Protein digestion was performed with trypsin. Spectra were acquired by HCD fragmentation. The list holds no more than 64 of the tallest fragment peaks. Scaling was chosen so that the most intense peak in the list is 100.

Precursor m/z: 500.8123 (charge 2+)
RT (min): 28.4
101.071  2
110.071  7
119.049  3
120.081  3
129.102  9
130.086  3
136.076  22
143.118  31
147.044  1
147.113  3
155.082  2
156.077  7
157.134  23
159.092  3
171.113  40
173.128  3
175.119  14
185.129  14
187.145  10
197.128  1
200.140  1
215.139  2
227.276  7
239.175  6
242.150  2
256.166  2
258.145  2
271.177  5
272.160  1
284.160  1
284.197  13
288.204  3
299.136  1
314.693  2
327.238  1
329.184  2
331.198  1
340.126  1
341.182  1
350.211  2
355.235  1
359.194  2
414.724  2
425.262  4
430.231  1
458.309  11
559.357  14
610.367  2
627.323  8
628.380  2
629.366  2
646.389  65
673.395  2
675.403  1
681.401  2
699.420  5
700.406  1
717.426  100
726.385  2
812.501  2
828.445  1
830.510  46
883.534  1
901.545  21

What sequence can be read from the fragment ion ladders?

The precursor appears at m/z 500.8123 with charge 2+; its neutral mass is 999.610 Da.

y ladder from the C-terminus, baseline water + proton = 19.018:
y1 175.119: +156.101 = R
y2 288.204: +113.085 = L/I
y4 458.309: +170.105 = a mass that would fit A + V, or G + L/I
y5 559.357: +101.048 = T
y6 646.389: +87.032 = S
y7 717.426: +71.037 = A
y8 830.510: +113.084 = L/I
y9 901.545: +71.035 = A
From the last y ion to the intact peptide (MH+): 99.07 = V

b series, reading in from the N-terminus, initial value a proton (1.007):
b2 171.113: +170.106 = a mass that would fit A + V, or G + L/I
b3 284.197: +113.084 = L/I
b4 355.235: +71.038 = A

Partial sequence: VALAST[170.105 Da]LR. L is written for L/I.

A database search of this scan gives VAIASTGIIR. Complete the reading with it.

- GI: calculated 170.106, observed 170.105
Whole peptide: calculated 999.608 Da, measured 999.610.

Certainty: 99%
Fragment annotation: 143.118 [a2], 157.134 [internal AI-CO], 171.113 [b2], 175.119 [y1], 185.129 [internal AI], 256.166 [internal AIA], 271.177 [y2-NH3], 272.160 [internal IAS], 284.197 [b3], 288.204 [y2], 314.693 [y6-H2O++], 327.238 [a4], 350.211 [y7-H2O++], 355.235 [b4], 359.194 [internal STGI], 458.309 [y4], 559.357 [y5], 628.380 [y6-H2O], 629.366 [y6-NH3], 646.389 [y6], 699.420 [y7-H2O], 700.406 [y7-NH3], 717.426 [y7], 812.501 [y8-H2O], 830.510 [y8], 883.534 [y9-H2O], 901.545 [y9]